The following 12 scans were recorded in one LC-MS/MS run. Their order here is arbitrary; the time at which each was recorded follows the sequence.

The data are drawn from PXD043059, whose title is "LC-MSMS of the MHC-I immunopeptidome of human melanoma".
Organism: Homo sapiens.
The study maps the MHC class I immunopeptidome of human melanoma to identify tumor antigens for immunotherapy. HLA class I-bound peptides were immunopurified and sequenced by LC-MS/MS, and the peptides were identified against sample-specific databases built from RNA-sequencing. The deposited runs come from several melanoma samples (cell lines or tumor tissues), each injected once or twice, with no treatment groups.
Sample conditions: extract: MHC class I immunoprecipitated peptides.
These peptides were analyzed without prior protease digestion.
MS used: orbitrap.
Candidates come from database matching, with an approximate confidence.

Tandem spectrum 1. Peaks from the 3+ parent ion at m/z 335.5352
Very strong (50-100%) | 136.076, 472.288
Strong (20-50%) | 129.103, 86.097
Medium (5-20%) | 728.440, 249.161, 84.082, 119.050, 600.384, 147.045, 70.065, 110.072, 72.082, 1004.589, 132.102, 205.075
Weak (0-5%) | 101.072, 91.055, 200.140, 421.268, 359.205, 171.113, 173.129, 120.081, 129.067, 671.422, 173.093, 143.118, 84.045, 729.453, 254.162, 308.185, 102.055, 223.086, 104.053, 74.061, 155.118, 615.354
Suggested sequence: YLGAKPRSL (firm)
Peaks accounted for: 70.065 imm(P) | 84.082 imm(K-NH3) | 86.097 imm(L/I) | 101.072 internal-GA-CO | 129.067 internal-GA | 132.102 y1 | 136.076 imm(Y) | 143.118 internal-LG-CO | 171.113 internal-LG | 200.140 internal-AK | 249.161 a2 | 254.162 internal-PR | 421.268 y8 2+ | 472.288 y4 | 600.384 y5 | 671.422 y6 | 728.440 y7 | 1004.589 precursor
tR = 39.0 min

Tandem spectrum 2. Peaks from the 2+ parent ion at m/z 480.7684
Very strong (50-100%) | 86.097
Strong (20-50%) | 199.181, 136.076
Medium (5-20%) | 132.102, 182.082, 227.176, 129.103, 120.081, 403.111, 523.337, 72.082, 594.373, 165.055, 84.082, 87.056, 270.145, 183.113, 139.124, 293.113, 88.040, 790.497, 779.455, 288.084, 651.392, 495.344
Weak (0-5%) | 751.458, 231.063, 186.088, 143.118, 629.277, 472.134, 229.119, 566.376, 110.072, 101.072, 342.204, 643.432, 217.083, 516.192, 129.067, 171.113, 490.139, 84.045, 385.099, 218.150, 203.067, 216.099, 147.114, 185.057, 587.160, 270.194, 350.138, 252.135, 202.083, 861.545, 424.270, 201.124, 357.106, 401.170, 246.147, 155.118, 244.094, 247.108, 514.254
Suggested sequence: RLPGVAGQY (firm)
Peaks accounted for: 72.082 imm(V) | 84.045 imm(Q-NH3) | 86.097 imm(L/I) | 101.072 imm(Q) | 129.067 internal-AG | 136.076 imm(Y) | 143.118 internal-VA-CO | 171.113 internal-VA | 182.082 y1 | 186.088 internal-GQ | 270.194 b2 | 293.113 y2-NH3 | 350.138 y3-NH3 | 424.270 b4 | 495.344 a5 | 523.337 b5 | 566.376 a6 | 594.373 b6 | 651.392 b7 | 751.458 a8 | 779.455 b8
tR = 53.7 min

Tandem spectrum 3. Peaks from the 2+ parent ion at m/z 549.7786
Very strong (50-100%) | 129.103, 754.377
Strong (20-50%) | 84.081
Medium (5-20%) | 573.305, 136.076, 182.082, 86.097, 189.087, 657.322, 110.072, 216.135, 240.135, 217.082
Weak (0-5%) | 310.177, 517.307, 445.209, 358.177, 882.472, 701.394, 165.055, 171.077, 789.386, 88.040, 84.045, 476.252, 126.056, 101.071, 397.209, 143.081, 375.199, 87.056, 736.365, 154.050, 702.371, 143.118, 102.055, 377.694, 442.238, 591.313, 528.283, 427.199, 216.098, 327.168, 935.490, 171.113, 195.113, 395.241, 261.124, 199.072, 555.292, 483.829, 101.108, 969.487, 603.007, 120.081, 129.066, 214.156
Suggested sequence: SEKPPYSKY (firm)
Peaks accounted for: 84.045 imm(E-H2O) | 84.081 imm(K-NH3) | 101.108 imm(K) | 102.055 imm(E) | 136.076 imm(Y) | 182.082 y1 | 189.087 a2 | 199.072 b2-H2O | 217.082 b2 | 310.177 y2 | 327.168 b3-H2O | 358.177 internal-PPY | 377.694 y6 2+ | 397.209 y3 | 445.209 internal-PPYS | 476.252 internal-PYSK | 573.305 internal-PPYSK | 657.322 y5 | 736.365 y6-H2O | 754.377 y6 | 789.386 b7 | 882.472 y7
tR = 40.6 min

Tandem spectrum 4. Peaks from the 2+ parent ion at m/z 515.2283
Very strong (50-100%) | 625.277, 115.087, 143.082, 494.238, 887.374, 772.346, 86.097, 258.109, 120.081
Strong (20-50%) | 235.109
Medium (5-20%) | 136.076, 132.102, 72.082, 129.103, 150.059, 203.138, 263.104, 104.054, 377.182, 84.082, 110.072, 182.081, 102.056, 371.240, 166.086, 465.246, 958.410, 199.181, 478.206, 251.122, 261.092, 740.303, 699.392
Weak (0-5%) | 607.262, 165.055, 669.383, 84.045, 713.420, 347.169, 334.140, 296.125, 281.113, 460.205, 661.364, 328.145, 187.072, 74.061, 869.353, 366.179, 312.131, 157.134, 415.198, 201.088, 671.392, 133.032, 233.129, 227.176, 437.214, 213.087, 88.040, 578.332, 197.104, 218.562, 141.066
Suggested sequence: AADFMGRDF (firm)
Peaks accounted for: 88.040 imm(D) | 104.054 imm(M) | 115.087 a2 | 120.081 imm(F) | 143.082 b2 | 166.086 y1 | 187.072 internal-AD | 258.109 b3 | 263.104 y2-H2O | 281.113 y2 | 334.140 internal-ADF | 437.214 y3 | 494.238 y4 | 607.262 y5-H2O | 625.277 y5 | 772.346 y6 | 887.374 y7 | 958.410 y8
tR = 67.7 min

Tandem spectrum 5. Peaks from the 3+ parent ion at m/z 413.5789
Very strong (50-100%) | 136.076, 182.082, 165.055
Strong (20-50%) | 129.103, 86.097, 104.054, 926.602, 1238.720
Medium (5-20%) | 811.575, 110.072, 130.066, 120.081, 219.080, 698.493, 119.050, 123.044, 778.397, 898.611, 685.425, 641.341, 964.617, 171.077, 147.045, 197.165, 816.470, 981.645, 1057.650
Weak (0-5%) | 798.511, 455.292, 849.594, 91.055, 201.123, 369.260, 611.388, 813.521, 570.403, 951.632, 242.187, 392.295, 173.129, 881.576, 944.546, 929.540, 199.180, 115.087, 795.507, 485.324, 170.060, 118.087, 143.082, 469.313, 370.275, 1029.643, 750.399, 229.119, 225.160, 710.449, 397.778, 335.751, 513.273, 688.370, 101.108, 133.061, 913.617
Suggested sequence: KLKKSLIDMY (firm)
Peaks accounted for: 86.097 imm(L/I) | 101.108 a1 | 104.054 imm(M) | 136.076 imm(Y) | 173.129 internal-SL-CO | 182.082 y1 | 201.123 internal-SL | 225.160 b2-NH3 | 229.119 internal-ID | 242.187 b2 | 397.778 b7-NH3 2+ | 455.292 b8-NH3 2+ | 698.493 b6 | 811.575 b7 | 898.611 a8 | 926.602 b8 | 1029.643 a9 | 1057.650 b9 | 1238.720 precursor
tR = 53.7 min

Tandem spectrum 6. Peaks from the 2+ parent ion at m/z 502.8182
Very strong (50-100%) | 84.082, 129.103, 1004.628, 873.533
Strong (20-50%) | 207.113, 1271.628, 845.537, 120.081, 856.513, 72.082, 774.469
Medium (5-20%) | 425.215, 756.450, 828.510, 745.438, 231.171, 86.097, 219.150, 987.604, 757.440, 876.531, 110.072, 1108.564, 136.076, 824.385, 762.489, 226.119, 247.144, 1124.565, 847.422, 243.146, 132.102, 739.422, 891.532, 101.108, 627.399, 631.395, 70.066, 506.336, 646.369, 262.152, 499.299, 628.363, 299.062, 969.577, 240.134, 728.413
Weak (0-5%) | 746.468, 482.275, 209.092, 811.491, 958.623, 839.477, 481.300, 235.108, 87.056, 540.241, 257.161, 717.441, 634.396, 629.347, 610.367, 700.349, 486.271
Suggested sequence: KNKQKFVL (firm)
Peaks accounted for: 72.082 imm(V) | 84.082 imm(K-NH3) | 86.097 imm(L/I) | 87.056 imm(N) | 101.108 a1 | 120.081 imm(F) | 132.102 y1 | 226.119 b2-NH3 | 231.171 y2 | 243.146 b2 | 482.275 b4-NH3 | 499.299 b4 | 506.336 y4 | 610.367 b5-NH3 | 627.399 b5 | 634.396 y5 | 746.468 a6 | 756.450 b6-H2O | 757.440 b6-NH3 | 762.489 y6 | 774.469 b6 | 845.537 a7 | 856.513 b7-NH3 | 873.533 b7 | 876.531 y7 | 1004.628 precursor
tR = 34.5 min

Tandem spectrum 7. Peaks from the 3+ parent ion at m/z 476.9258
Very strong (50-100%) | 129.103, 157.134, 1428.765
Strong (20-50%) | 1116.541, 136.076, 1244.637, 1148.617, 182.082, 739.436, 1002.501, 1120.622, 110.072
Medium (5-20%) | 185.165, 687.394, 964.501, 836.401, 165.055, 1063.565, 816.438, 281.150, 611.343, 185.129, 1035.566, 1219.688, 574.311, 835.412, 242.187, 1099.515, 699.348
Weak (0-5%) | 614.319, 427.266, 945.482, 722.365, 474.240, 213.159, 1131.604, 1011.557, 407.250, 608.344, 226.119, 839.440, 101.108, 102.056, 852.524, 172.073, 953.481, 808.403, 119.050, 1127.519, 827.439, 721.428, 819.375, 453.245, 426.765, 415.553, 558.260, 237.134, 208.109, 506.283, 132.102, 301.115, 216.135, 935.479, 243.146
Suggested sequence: ALKNGEEIRHVY (firm)
Peaks accounted for: 101.108 imm(K) | 102.056 imm(E) | 110.072 imm(H) | 136.076 imm(Y) | 157.134 a2 | 172.073 internal-NG | 182.082 y1 | 185.129 b2 | 237.134 internal-HV | 242.187 internal-LK | 243.146 internal-KN | 281.150 y2 | 301.115 internal-NGE | 407.250 internal-IRH | 415.553 y10 3+ | 427.266 b4 | 453.245 y11 3+ | 506.283 b9 2+ | 574.311 y4 | 687.394 y5 | 816.438 y6 | 945.482 y7 | 1002.501 y8 | 1011.557 b9 | 1099.515 y9-NH3 | 1116.541 y9 | 1120.622 a10 | 1148.617 b10 | 1244.637 y10 | 1428.765 precursor
tR = 37.2 min

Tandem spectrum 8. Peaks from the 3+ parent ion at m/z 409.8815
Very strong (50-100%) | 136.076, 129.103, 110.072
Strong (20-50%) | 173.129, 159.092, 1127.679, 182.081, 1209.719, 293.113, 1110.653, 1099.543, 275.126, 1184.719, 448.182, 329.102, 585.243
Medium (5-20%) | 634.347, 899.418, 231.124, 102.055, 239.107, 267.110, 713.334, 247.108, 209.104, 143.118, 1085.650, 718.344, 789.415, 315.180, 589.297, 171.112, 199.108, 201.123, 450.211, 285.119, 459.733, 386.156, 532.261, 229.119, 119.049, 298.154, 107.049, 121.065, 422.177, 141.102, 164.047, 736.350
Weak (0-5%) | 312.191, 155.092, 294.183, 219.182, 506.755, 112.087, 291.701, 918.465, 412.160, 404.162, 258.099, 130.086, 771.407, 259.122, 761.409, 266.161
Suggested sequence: KSLWKHHEY (firm)
Peaks accounted for: 102.055 imm(E) | 110.072 imm(H) | 136.076 imm(Y) | 159.092 imm(W) | 182.081 y1 | 199.108 b2-NH3 | 293.113 y2-H2O | 312.191 b3-NH3 | 448.182 y3 | 450.211 y6 2+ | 506.755 y7 2+ | 532.261 internal-KHHE | 585.243 y4 | 589.297 internal-WKHH | 713.334 y5 | 899.418 y6 | 1099.543 y8
tR = 25.1 min

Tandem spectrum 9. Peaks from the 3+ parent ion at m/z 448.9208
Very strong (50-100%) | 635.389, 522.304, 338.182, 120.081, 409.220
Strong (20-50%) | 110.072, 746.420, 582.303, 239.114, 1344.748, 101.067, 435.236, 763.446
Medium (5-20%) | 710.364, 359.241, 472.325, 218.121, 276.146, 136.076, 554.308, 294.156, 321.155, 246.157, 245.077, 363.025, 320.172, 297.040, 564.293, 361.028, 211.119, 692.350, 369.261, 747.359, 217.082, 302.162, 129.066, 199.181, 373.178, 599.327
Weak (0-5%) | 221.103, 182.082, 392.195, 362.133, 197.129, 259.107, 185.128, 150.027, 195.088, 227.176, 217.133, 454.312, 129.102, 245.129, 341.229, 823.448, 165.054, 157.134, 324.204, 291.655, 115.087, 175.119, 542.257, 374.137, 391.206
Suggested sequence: HTVPFQLLARY (firm)
Peaks accounted for: 110.072 imm(H) | 120.081 imm(F) | 136.076 imm(Y) | 157.134 internal-LA-CO | 182.082 y1 | 185.128 internal-LA | 197.129 internal-VP | 199.181 internal-LL-CO | 211.119 a2 | 217.133 internal-PF-CO | 218.121 b4 2+ | 221.103 b2-H2O | 227.176 internal-LL | 239.114 b2 | 245.129 internal-PF | 291.655 b5 2+ | 320.172 b3-H2O | 321.155 y2-NH3 | 338.182 b3 | 341.229 internal-LAR | 392.195 y3-NH3 | 409.220 y3 | 435.236 b4 | 454.312 internal-LLAR | 522.304 y4 | 554.308 a5 | 564.293 b5-H2O | 582.303 b5 | 635.389 y5 | 692.350 b6-H2O | 710.364 b6 | 746.420 y6-NH3 | 763.446 y6 | 823.448 b7 | 1344.748 precursor
tR = 80.5 min

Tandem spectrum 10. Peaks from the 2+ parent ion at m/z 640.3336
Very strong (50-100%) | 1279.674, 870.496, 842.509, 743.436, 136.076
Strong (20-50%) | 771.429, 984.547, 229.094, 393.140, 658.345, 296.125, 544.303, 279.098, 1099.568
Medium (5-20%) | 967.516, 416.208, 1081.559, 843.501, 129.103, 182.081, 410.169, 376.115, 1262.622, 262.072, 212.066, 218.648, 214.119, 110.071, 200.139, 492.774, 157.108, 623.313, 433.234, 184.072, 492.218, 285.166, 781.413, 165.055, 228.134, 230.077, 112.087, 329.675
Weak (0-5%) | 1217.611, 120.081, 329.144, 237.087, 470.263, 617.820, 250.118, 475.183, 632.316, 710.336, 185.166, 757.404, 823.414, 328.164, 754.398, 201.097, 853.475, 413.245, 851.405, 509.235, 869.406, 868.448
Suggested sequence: RQMKNIVNNY (firm)
Peaks accounted for: 112.087 imm(R-NH3) | 136.076 imm(Y) | 182.081 y1 | 200.139 internal-NI-CO | 201.097 internal-NN-CO | 214.119 internal-VN | 228.134 internal-NI | 229.094 internal-NN | 279.098 y2-NH3 | 285.166 b2 | 296.125 y2 | 328.164 internal-VNN | 329.675 b5 2+ | 393.140 y3-NH3 | 410.169 y3 | 416.208 b3 | 492.774 b8 2+ | 509.235 y4 | 544.303 b4 | 658.345 b5 | 743.436 a6 | 754.398 b6-NH3 | 771.429 b6 | 853.475 b7-NH3 | 870.496 b7 | 967.516 b8-NH3 | 984.547 b8 | 1081.559 b9-NH3
tR = 39.4 min

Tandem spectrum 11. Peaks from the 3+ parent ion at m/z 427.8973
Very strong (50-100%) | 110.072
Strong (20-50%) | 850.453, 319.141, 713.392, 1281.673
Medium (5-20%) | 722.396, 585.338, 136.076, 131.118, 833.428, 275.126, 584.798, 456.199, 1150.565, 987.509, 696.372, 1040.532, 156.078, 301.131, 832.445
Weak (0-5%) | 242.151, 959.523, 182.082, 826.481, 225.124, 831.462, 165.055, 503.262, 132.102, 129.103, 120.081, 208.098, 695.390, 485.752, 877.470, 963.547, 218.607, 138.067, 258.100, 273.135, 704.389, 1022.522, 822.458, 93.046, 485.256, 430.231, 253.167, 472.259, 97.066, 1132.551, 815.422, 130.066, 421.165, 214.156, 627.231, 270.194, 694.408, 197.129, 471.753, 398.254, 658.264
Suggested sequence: IQLRISDHHY (firm)
Peaks accounted for: 110.072 imm(H) | 136.076 imm(Y) | 182.082 y1 | 214.156 a2 | 225.124 b2-NH3 | 242.151 b2 | 270.194 internal-LR | 275.126 internal-HH | 301.131 y2-H2O | 319.141 y2 | 398.254 internal-QLR | 456.199 y3 | 584.798 y9 2+ | 658.264 y5 | 826.481 b7 | 963.547 b8 | 1022.522 y8-H2O | 1040.532 y8 | 1281.673 precursor
tR = 47.8 min

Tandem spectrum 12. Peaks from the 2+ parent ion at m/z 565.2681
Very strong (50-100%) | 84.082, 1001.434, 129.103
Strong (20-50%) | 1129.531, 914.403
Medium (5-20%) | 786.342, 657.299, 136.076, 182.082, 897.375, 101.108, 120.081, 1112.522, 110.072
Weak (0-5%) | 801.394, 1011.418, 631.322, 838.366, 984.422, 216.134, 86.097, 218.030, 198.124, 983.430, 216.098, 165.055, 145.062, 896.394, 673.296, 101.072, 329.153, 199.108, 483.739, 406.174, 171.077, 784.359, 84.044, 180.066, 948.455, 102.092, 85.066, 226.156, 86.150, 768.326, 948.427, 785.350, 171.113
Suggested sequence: KSQEGRDFY (firm)
Peaks accounted for: 84.044 imm(E-H2O) | 84.082 imm(K-NH3) | 101.072 imm(Q) | 101.108 a1 | 120.081 imm(F) | 136.076 imm(Y) | 182.082 y1 | 198.124 b2-H2O | 199.108 b2-NH3 | 216.098 internal-SQ | 216.134 b2 | 329.153 y2 | 657.299 y5 | 768.326 y6-H2O | 784.359 b7-NH3 | 786.342 y6 | 801.394 b7 | 896.394 y7-H2O | 897.375 y7-NH3 | 914.403 y7 | 948.455 b8 | 983.430 y8-H2O | 1001.434 y8 | 1129.531 precursor
tR = 31.1 min